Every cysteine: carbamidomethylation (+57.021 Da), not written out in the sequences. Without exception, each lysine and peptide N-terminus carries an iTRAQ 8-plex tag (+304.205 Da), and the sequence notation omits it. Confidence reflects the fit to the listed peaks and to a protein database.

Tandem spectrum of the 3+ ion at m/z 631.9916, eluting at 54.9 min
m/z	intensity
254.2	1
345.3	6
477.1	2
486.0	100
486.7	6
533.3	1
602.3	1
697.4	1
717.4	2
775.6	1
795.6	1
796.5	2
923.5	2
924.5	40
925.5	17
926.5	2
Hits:
#1 VEFEDPRDAADAVR, strong
Formula: C74[13C]7H128N23[15N]O28
Monoisotopic mass: 1892.9535 Da
Precursor mass error: -0.3 ppm
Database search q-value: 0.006
Order not fixed by the main ion series: V1-D5, P6-R7, A9-D11, A12-R14
Annotated peaks: [(345.3, "y3"), (486.0, "y9^2+"), (602.3, "y6"), (717.4, "y7"), (924.5, "b5"), (925.5, "b5 M+1")]

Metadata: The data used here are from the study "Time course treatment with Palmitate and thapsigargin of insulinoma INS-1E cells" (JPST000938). The sample was obtained from Rattus rattus. The sample: material: INS-1E insulinoma cells; strain: INS-1E. The sample was digested using trypsin. Instrument = LTQ Orbitrap Velos; fragmentation = CID. Fragment masses are of low resolution, good to about 0.5 m/z.